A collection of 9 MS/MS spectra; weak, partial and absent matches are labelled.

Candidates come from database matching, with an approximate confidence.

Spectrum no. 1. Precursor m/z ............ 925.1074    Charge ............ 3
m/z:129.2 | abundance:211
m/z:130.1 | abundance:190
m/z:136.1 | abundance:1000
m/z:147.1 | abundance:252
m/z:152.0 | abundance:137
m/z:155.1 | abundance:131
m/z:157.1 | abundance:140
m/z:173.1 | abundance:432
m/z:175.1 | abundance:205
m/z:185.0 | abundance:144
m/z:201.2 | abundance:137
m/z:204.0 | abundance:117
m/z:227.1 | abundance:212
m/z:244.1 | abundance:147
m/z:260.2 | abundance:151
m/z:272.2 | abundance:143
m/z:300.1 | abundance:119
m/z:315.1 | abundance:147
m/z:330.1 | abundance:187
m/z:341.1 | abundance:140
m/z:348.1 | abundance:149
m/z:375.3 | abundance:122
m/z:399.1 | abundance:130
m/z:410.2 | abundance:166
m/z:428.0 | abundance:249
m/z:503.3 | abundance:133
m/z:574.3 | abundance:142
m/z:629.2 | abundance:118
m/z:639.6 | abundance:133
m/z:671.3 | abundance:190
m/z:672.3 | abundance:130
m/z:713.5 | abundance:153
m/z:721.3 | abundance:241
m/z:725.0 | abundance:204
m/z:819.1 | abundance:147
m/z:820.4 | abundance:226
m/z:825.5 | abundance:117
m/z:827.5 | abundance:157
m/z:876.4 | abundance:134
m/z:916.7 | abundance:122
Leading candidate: unassigned

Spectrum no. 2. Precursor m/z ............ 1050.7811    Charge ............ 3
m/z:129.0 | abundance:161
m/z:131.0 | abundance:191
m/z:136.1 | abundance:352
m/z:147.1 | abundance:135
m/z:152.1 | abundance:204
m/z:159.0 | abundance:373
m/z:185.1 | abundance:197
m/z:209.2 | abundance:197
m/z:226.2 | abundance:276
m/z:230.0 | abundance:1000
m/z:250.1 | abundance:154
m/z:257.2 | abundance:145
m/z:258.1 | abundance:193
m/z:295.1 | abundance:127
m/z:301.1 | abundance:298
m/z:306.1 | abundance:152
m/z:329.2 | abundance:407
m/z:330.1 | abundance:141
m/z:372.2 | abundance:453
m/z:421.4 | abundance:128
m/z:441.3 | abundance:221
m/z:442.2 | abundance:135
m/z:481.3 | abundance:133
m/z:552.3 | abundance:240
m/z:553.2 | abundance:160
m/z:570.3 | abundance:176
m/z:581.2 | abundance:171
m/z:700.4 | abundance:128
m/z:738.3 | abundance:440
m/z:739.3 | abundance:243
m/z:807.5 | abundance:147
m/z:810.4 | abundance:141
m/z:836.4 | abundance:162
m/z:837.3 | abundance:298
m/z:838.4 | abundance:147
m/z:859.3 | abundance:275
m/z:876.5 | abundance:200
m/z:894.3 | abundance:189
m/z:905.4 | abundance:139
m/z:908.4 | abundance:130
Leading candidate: SAAVLEEHAQEDTAQETHLSS(ph)PAES(ph)PQK
Probability: 50%
Other possibilities: SAAVLEEHAQEDTAQET(ph)HLSSPAES(ph)PQK (20%); SAAVLEEHAQEDTAQETHLS(ph)SPAES(ph)PQK (15%); SAAVLEEHAQEDT(ph)AQETHLSSPAES(ph)PQK (10%)
The fragments leave the site open.
Taxon: Mus musculus
Peaks accounted for (top candidate): 131.0 [a2] | 147.1 [y1] | 159.0 [b2] | 230.0 [b3] | 257.2 [y2-H2O] | 258.1 [y2-NH3] | 329.2 [b4] | 372.2 [y3] | 441.3 [y4-H3PO4] | 570.3 [y5-H3PO4] | 700.4 [b7] | 738.3 [y7-H3PO4] | 739.3 [y6] | 836.4 [y7] | 876.5 [y15-H2O 2+] | 905.4 [y8-H3PO4] | 908.4 [b9]

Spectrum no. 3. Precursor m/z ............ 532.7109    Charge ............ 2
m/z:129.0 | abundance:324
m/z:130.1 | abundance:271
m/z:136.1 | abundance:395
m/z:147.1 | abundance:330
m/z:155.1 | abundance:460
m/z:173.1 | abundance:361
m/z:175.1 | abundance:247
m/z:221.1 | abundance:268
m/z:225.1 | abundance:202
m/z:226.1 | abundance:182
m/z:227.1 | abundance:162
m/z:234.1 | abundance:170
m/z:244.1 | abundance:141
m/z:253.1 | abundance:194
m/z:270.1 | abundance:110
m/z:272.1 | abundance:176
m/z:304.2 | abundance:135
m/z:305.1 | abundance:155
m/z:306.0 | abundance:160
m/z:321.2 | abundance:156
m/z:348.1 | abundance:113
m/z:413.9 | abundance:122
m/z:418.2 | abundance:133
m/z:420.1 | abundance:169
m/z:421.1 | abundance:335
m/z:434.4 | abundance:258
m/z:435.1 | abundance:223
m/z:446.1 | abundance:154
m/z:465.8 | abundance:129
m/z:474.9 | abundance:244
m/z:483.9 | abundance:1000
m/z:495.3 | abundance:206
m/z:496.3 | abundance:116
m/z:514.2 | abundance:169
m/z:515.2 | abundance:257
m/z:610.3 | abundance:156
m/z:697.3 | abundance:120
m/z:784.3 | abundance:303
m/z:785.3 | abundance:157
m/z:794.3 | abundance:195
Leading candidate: S(ph)ISSDSSSSK
Probability: 98%
Molecular formula: C37H66N11O23P
Precursor error: +0.2 ppm
Backbone bonds with an ion: 7 of 9
Taxon: Mus musculus
Peaks accounted for: 129.0 [y1-H2O] | 147.1 [y1] | 234.1 [y2] | 253.1 [a2] | 270.1 [b3-H3PO4] | 304.2 [y3-NH3] | 321.2 [y3] | 483.9 [precursor-H3PO4 2+] | 495.3 [y5] | 610.3 [y6] | 697.3 [y7] | 784.3 [y8] | 785.3 [y8 isotope]

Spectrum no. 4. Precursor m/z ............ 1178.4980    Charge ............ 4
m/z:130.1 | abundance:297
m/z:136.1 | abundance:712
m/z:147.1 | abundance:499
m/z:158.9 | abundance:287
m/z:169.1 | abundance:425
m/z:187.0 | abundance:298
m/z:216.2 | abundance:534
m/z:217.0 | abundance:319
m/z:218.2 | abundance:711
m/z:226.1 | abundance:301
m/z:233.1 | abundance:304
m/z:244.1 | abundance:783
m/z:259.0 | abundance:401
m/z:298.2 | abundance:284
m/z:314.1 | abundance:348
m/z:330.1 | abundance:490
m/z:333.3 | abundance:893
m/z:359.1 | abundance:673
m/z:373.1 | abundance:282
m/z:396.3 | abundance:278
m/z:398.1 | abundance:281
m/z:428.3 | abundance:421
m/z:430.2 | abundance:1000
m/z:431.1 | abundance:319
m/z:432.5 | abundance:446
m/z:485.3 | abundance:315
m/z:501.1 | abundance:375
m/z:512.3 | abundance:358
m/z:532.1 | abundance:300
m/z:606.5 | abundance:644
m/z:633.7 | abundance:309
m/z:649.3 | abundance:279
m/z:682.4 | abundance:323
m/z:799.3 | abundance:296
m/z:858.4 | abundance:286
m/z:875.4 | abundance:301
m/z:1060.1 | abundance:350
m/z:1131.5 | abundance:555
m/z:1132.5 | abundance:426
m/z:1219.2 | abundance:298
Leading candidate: no reliable match

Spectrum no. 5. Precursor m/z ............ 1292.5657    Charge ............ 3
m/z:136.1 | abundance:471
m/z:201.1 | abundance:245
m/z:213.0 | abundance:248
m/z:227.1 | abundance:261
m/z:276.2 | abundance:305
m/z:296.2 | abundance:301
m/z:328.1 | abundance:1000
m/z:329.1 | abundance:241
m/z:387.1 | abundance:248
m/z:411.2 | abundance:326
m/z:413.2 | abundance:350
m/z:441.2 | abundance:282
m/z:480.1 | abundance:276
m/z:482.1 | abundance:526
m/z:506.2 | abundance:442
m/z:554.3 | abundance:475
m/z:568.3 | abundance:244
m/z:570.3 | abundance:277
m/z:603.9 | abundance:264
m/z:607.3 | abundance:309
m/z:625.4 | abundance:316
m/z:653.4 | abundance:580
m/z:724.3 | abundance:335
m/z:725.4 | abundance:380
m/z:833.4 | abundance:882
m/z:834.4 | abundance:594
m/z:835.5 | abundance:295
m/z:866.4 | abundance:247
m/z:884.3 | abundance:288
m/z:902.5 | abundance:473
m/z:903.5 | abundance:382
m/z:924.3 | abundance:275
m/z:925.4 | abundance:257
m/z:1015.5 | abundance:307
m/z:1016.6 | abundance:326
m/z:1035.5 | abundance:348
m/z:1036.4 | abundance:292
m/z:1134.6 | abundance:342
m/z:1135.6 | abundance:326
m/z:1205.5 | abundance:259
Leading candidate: no reliable match

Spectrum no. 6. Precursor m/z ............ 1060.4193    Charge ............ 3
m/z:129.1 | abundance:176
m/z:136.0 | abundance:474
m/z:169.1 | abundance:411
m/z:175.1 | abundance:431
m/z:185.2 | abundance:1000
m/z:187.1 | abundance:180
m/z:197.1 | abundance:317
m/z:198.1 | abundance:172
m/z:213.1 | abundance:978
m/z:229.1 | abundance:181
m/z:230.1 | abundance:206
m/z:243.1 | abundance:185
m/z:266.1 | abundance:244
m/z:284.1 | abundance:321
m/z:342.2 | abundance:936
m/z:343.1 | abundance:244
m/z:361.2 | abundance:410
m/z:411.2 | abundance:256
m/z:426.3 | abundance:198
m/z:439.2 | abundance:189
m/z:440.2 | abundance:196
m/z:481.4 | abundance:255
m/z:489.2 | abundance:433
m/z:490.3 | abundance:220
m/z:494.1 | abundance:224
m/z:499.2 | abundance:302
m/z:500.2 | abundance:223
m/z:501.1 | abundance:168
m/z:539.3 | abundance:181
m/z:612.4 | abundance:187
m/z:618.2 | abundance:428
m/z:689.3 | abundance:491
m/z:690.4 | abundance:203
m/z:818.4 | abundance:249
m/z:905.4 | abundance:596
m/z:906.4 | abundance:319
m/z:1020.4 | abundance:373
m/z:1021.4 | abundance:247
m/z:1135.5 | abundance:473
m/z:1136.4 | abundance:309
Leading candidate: none found

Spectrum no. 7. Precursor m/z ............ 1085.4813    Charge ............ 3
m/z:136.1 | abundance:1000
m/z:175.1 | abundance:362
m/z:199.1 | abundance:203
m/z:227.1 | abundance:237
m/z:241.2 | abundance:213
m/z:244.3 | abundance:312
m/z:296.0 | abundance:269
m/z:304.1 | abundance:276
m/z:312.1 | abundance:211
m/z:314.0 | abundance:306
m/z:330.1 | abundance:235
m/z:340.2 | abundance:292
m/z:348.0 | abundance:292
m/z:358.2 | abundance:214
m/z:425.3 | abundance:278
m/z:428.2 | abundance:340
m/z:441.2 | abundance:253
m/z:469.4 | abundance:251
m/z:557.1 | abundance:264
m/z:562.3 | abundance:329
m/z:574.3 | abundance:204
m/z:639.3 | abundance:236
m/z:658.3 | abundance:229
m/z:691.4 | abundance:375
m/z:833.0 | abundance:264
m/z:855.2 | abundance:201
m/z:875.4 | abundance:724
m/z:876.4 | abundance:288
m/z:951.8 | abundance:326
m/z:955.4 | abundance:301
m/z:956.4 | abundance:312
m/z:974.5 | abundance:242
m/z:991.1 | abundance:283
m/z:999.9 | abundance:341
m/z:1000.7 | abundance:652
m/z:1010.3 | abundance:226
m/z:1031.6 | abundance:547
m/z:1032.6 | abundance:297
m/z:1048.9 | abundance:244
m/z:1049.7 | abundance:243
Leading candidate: unassigned

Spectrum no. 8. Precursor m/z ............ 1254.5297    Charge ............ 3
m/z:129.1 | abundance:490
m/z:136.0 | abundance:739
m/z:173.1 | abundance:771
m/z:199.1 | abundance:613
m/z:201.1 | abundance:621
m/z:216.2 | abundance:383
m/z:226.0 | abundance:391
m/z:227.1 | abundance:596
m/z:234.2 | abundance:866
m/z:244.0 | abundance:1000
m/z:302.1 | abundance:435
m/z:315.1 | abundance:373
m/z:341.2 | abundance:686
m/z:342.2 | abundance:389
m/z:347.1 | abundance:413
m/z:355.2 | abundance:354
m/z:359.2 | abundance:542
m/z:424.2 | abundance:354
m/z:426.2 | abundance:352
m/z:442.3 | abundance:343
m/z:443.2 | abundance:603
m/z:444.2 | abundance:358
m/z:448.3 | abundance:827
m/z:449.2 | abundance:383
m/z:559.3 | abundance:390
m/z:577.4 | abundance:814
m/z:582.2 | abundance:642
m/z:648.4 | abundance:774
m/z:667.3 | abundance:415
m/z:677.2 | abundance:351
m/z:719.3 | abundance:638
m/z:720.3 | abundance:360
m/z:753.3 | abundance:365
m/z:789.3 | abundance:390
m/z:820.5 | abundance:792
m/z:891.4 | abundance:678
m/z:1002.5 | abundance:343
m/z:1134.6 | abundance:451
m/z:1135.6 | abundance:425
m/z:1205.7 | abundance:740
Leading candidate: none found

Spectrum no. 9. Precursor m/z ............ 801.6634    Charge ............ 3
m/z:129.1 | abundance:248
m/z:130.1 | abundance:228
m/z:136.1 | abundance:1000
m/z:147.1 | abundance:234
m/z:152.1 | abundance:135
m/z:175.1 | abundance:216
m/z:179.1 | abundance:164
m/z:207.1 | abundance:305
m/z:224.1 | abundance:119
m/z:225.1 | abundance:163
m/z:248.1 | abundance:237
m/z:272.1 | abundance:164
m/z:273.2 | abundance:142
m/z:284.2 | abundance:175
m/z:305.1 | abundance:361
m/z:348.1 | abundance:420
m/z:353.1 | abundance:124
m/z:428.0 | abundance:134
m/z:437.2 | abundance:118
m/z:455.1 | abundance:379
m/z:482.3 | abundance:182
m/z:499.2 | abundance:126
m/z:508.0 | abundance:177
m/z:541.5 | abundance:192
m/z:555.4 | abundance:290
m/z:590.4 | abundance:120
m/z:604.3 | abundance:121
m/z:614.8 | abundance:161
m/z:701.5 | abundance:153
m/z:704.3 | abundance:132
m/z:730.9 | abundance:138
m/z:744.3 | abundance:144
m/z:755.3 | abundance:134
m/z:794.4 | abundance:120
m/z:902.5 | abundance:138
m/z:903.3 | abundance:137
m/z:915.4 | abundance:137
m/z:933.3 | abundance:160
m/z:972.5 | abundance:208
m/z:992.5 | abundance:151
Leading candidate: HS(ph)PGEITGPGGHFMTSDS(ph)SLTK
Probability: 15%
Other possibilities: HS(ph)PGEITGPGGHFMTS(ph)DSSLTK (15%); HS(ph)PGEITGPGGHFMTSDSS(ph)LTK (15%); HSPGEIT(ph)GPGGHFMTSDS(ph)SLTK (10%); none of these (45%)
The fragments leave the site open.
Peaks accounted for (top candidate): 129.1 [y1-H2O] | 147.1 [y1] | 207.1 [b2-H3PO4] | 248.1 [y2] | 305.1 [b2] | 353.1 [b7-H3PO4 2+] | 555.4 [b12-H3PO4 2+] | 604.3 [b12 2+] | 704.3 [b7-H3PO4] | 915.4 [b10-H3PO4] | 992.5 [y19-H2O 2+]

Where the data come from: The origin of the sample is Mus musculus. MS used: Orbitrap Fusion Lumos. The fragment scans are low resolution (about ±0.5 m/z).